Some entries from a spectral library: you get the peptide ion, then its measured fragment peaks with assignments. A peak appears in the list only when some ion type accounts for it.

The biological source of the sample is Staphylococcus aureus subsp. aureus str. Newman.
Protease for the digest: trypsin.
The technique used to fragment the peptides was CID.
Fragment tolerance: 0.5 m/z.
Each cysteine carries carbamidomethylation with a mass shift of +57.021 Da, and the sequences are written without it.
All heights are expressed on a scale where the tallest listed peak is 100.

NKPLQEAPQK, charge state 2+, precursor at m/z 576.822
225.11 Th, 3 (b2-18); 226.16 Th, 11 (b2-17); 243.16 Th, 8 (b2); 372.18 Th, 9 (y3);
436.30 Th, 2 (b4-17); 443.29 Th, 9 (y4); 444.24 Th, 2 (y4 iso1); 455.82 Th, 5 (y8^2);
519.99 Th, 8 (y9^2); 554.38 Th, 3 (y5-18); 567.60 Th, 17 (precursor-18^2); 693.37 Th, 3 (b6-17);
700.37 Th, 5 (y6); 710.39 Th, 9 (b6); 781.46 Th, 6 (b7); 813.52 Th, 2 (y7);
910.51 Th, 100 (y8); 911.51 Th, 35 (y8 iso1); 1006.62 Th, 6 (b9); 1007.56 Th, 3 (b9 iso1)
Est. probability: 0.99

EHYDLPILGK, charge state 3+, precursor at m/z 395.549
129.08 Th, 5 (y1-18); 147.10 Th, 3 (y1); 204.09 Th, 5 (y2); 264.13 Th, 100 (y5^2);
317.17 Th, 29 (y3); 329.76 Th, 10 (b5^2); 378.15 Th, 38 (b6^2 or y7^2); 430.31 Th, 24 (y4);
434.64 Th, 9 (b7^2); 491.30 Th, 9 (b8^2); 527.30 Th, 68 (y5); 545.18 Th, 22 (b4);
640.31 Th, 11 (y6 or b5-18); 658.29 Th, 42 (b5); 659.41 Th, 3 (b5 iso1); 868.44 Th, 4 (b7)
Est. probability: 0.99

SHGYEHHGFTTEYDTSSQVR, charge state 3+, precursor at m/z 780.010
453.18 Th, 8 (b8^2); 489.29 Th, 8 (y4); 526.66 Th, 12 (b9^2); 568.53 Th, 11 (b10-18^2);
576.38 Th, 10 (y5); 627.86 Th, 5 (b11^2); 677.33 Th, 21 (y6); 692.39 Th, 45 (b12^2);
711.33 Th, 7 (b6); 792.51 Th, 17 (y7); 793.44 Th, 7 (y7 iso1); 814.58 Th, 18 (y14^2);
822.45 Th, 5 (b14-18^2); 831.57 Th, 22 (b14^2); 848.39 Th, 9 (b7); 873.06 Th, 4 (b15-18^2);
883.02 Th, 19 (y15^2); 925.63 Th, 5 (b16^2); 947.38 Th, 4 (y16^2); 955.50 Th, 41 (y8);
956.49 Th, 10 (y8 iso1); 1029.20 Th, 10 (y17^2); 1052.49 Th, 5 (b9); 1057.71 Th, 100 (y18^2);
1084.57 Th, 8 (y9); 1085.51 Th, 5 (y9 iso1); 1185.63 Th, 6 (y10); 1286.75 Th, 5 (y11)
Est. probability: 0.99

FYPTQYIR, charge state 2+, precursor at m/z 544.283
283.12 Th, 34 (a2); 311.11 Th, 19 (b2); 389.23 Th, 73 (y6^2); 470.86 Th, 4 (y7^2);
535.18 Th, 33 (precursor-18^2); 579.42 Th, 3 (y4); 637.40 Th, 2 (b5); 680.38 Th, 3 (y5);
759.46 Th, 2 (y6-18); 777.50 Th, 100 (y6); 778.39 Th, 2 (y6 iso1)
Est. probability: 0.99

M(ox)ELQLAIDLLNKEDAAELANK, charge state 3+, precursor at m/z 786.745
277.23 Th, 5 (b2); 390.16 Th, 14 (b3); 518.27 Th, 6 (b4); 574.43 Th, 6 (y5);
602.04 Th, 7 (y11^2); 631.35 Th, 7 (b5); 645.42 Th, 5 (y6); 715.12 Th, 18 (y13^2);
716.44 Th, 11 (y7); 764.73 Th, 12 (b13^2); 772.67 Th, 20 (y14^2); 815.55 Th, 4 (b7);
829.18 Th, 27 (y15^2); 831.54 Th, 7 (y8); 832.58 Th, 5 (y8 iso1); 864.81 Th, 60 (y16^2);
921.34 Th, 72 (y17^2); 930.47 Th, 13 (b8); 931.45 Th, 6 (b8 iso1); 960.53 Th, 7 (y9);
961.73 Th, 4 (y9 iso1); 985.34 Th, 100 (y18^2); 1041.95 Th, 84 (y19^2); 1106.45 Th, 12 (y20^2 or b20^2)
Est. probability: 0.99

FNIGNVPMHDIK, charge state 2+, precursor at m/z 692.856
245.21 Th, 4 (b2-17); 260.19 Th, 9 (y2); 262.09 Th, 16 (b2); 512.29 Th, 11 (y4);
513.31 Th, 3 (y4 iso1); 529.28 Th, 7 (b5-17); 546.27 Th, 3 (b5); 562.40 Th, 26 (y10^2);
619.38 Th, 7 (y11^2); 628.35 Th, 27 (b6-17); 629.40 Th, 4 (b6-17 iso1); 643.46 Th, 3 (y5);
645.41 Th, 18 (b6); 646.37 Th, 3 (b6 iso1); 683.65 Th, 15 (precursor-18^2); 722.43 Th, 5 (y6-18);
740.42 Th, 100 (y6); 741.41 Th, 20 (y6 iso1); 839.47 Th, 14 (y7); 840.37 Th, 6 (y7 iso1);
953.52 Th, 11 (y8); 954.61 Th, 4 (y8 iso1); 1010.52 Th, 61 (y9); 1011.54 Th, 14 (y9 iso1);
1123.71 Th, 12 (y10); 1124.55 Th, 4 (y10 iso1); 1125.57 Th, 29 (b10); 1126.52 Th, 8 (b10 iso1)
Est. probability: 0.99